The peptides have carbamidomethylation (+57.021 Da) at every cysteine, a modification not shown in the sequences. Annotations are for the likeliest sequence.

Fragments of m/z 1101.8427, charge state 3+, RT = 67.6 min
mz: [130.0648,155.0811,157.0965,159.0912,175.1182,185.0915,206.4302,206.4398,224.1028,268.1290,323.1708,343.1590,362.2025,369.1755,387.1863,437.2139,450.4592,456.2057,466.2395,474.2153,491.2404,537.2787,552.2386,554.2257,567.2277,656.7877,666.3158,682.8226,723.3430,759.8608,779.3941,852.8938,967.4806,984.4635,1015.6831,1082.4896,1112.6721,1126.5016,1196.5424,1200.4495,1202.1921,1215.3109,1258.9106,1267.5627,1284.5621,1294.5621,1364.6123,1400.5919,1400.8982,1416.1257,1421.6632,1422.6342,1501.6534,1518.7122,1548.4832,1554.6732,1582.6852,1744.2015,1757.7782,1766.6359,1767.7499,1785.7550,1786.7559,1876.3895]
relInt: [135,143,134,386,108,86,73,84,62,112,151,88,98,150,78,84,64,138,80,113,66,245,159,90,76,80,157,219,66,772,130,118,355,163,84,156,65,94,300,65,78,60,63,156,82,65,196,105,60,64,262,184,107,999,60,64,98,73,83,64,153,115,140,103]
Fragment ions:
int PG	155.0811
a2	157.0965
imm(W)	159.0912
y1	175.1182
b2	185.0915
b3-H2O	268.1290
int PGPA	323.1708
b4-H2O	369.1755
b4	387.1863
int PGPAN	437.2139
b5-H2O	456.2057
y3	466.2395
b5	474.2153
y4	537.2787
int PGPAND	552.2386
y5	666.3158
y12(2+)	682.8226
y14(2+)	759.8608
y6	779.3941
y15(2+)	852.8938
y8	967.4806
b9	984.4635
b10-NH3	1082.4896
y10	1196.5424
b12-NH3	1267.5627
b12	1284.5621
y13	1421.6632
y14	1518.7122
b15-NH3	1582.6852
Shortlist:
1. SPTTSPIYHN[Deamidated]GQDLSWPGPANDSTLEAQYR | strong
2. SPTTSPIYHNGQ[Deamidated]DLSWPGPANDSTLEAQYR | very weak
The fragments leave the site open.
Elemental formula: C144H211N39O51; Calculated mass: 3302.5116 Da; Precursor error: -1.6 ppm; Intensity explained: 66%; Backbone bonds with an ion: 16 of 29; Source protein: Docking protein 3 (DOK3, Q7L591); Organism: Homo sapiens; Order taken from the database: S1-P2, P6-H9, N10-Q12, D13-S15, P19-A20, N21-D22, S23-T24, Q28-Y29

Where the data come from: Sample organism: Homo sapiens. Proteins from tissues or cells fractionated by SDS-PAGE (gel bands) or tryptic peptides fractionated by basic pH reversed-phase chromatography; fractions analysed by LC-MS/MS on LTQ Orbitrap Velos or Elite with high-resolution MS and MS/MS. Protein cleavage by trypsin. Peptides were fragmented with HCD.